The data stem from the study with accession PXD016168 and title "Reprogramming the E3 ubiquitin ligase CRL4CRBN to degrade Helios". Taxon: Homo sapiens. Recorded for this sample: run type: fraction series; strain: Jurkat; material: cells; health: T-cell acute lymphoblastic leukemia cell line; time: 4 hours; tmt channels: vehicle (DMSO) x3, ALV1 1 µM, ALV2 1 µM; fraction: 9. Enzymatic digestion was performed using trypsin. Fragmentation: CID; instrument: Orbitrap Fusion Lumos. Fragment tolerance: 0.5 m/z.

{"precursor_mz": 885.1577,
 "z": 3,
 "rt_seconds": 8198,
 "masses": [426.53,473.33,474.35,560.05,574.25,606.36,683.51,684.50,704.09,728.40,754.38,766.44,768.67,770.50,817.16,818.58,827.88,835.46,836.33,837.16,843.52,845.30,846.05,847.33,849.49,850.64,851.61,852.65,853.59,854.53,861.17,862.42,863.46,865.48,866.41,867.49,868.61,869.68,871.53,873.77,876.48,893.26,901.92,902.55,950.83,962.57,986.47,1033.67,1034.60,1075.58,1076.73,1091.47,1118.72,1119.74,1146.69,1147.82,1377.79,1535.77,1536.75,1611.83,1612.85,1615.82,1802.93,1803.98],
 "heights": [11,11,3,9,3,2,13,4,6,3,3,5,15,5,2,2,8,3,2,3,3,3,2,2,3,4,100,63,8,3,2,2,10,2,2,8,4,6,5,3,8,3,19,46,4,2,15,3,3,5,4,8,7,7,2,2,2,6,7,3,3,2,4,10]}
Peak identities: 473.33 y2+ +PK(+229.16), 683.51 y4+ +PL, 851.61 y6+ +PA, 426.53 y6++, 1118.72 y9+ +PAV, 560.05 y9++, 766.44 b7+, 863.46 b8+ +P, 962.57 b9+ +V, 1075.58 b10+ +I, 1146.69 b11+ +A, 704.09 b13++ +ME, 1535.77 b14+ +E, 768.67 b14++, 817.16 b15++ +P, 1802.93 b17+ +AV, 901.92 b17++, 986.47 b19++ +PA, 1615.82 b15-NH3+, 843.52 b16-H2O++, 835.46 a8+, 474.35 y2+ 13C, 684.50 y4+ 13C, 1076.73 b10+ 13C, 1536.75 b14+ 13C
Putative IDs:
* RSPEAPQPVIAMEEPAVPAPLPK(+229.16), 0.99
Modifications: a TMT 6/10/11-plex tag on K23
Elemental formula: C117[13C]4H198N29[15N]O34S
Order not shown by the fragments: R1-Q7, M12-E13, A16-V17, P18-A19, P20-L21, P22-K23